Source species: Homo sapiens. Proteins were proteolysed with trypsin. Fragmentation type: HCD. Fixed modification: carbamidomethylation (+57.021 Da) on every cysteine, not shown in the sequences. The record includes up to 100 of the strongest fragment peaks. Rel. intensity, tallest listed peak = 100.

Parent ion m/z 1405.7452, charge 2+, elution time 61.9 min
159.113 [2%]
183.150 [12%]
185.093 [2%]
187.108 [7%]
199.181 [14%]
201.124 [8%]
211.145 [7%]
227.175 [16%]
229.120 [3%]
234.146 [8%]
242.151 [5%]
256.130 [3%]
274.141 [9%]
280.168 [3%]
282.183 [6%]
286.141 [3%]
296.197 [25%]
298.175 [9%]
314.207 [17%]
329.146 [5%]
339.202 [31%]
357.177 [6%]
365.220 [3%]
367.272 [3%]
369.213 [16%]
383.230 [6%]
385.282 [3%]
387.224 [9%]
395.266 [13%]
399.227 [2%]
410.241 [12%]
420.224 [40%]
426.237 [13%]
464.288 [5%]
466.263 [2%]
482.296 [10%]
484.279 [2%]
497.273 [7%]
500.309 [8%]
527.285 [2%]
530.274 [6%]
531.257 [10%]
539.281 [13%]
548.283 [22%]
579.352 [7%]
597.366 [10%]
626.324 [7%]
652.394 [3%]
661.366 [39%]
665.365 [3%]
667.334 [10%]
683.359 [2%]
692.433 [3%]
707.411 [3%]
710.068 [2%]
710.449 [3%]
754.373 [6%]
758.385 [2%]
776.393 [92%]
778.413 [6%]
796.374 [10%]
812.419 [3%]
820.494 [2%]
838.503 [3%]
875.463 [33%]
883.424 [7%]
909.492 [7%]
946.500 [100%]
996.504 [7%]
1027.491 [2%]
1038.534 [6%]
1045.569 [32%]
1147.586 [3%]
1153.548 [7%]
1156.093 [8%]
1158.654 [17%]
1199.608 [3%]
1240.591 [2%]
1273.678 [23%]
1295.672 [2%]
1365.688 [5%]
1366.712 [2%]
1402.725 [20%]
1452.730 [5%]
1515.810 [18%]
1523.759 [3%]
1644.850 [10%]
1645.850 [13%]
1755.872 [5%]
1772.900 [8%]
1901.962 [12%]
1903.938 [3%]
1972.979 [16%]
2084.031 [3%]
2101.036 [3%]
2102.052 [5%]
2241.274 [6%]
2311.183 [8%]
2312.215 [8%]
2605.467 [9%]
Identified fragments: 234.146 -> y2, 420.224 -> y3, 548.283 -> y4, 661.366 -> y5, 776.393 -> y6, 875.463 -> y7, 946.500 -> y8, 1045.569 -> y9, 1158.654 -> y10, 1273.678 -> y11, 1402.725 -> y12, 1515.810 -> y13, 1644.850 -> y14, 1772.900 -> y15, 1901.962 -> y16, 1972.979 -> y17, 2101.036 -> y18, 2311.183 -> y20, 1156.093 -> y20 2+, 1199.608 -> y21 2+, 227.175 -> b2, 314.207 -> b3, 500.309 -> b5, 597.366 -> b6, 710.449 -> b7, 838.503 -> b8, 1295.672 -> b12, 530.274 -> y4-H2O, 531.257 -> y4-NH3, 758.385 -> y6-H2O, 1755.872 -> y15-NH3, 2084.031 -> y18-NH3, 1147.586 -> y20-NH3 2+, 296.197 -> b3-H2O, 395.266 -> b4-H2O, 482.296 -> b5-H2O, 579.352 -> b6-H2O, 692.433 -> b7-H2O, 820.494 -> b8-H2O, 199.181 -> a2, 159.113 -> int. SV-CO, 183.150 -> int. PI-CO, 185.093 -> int. SP, 187.108 -> int. SV, 201.124 -> int. LS, 211.145 -> int. PI, 229.120 -> int. DL, 242.151 -> int. IQ, 256.130 -> int. SVS-H2O, 274.141 -> int. SVS, 280.168 -> int. SPI-H2O, 286.141 -> int. AVD, 298.175 -> int. SPI, 329.146 -> int. QAE, 339.202 -> int. PIQ, 357.177 -> int. DLQ, 387.224 -> int. LSVS, 399.227 -> int. DLVA, 410.241 -> int. PIQA, 426.237 -> int. SPIQ, 539.281 -> int. PIQAE, 1645.850 -> y14 iso1, 2102.052 -> y18 iso1
Leading candidate: ILSVSPIQAEQELEDLVAVDLQWSK (0.99)
Mods: none
Elemental formula: C126H204N30O42
Calculated mass: 2809.4749 Da
Error: +0.3 ppm
Intensity explained: 82%
Cleavages seen: 22 of 24
Neutral mass: 2809.476 Da